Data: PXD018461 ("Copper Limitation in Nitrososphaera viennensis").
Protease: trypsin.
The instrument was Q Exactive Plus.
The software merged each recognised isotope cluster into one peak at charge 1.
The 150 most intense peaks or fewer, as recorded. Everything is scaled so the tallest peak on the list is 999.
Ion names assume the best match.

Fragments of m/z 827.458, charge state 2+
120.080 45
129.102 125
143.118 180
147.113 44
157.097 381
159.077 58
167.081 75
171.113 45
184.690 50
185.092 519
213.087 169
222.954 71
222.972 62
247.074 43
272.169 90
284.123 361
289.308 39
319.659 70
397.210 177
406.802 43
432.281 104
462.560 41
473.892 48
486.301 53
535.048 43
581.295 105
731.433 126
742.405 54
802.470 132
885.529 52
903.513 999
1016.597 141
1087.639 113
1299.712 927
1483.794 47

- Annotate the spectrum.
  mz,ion
129.102,y1-H2O+
143.118,a2+
147.113,y1+
157.097,int(PS-CO)
167.081,int(PS-H2O)
171.113,b2+
185.092,int(PS)
213.087,int(PD)
284.123,int(PDA)
397.210,int(PDAI)
432.281,y4+
581.295,int(PSPDAI)
731.433,y7+
742.405,y15++
802.470,y8+
903.513,y9+
1016.597,y10+
1087.639,y11+
1299.712,y13+
1483.794,y15+

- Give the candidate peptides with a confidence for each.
  GIPSPDAITAALDTLAK
Confidence: 0.99
Could also be: none

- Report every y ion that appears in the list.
  y1, y4, y7, y8, y9, y10, y11, y13 and y15.

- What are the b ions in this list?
  b2.

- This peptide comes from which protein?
  HEAT repeat domain-containing protein (NVIE_001140, A0A060HL27), residues 151 to 167.

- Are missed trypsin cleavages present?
  Missed cleavages: none.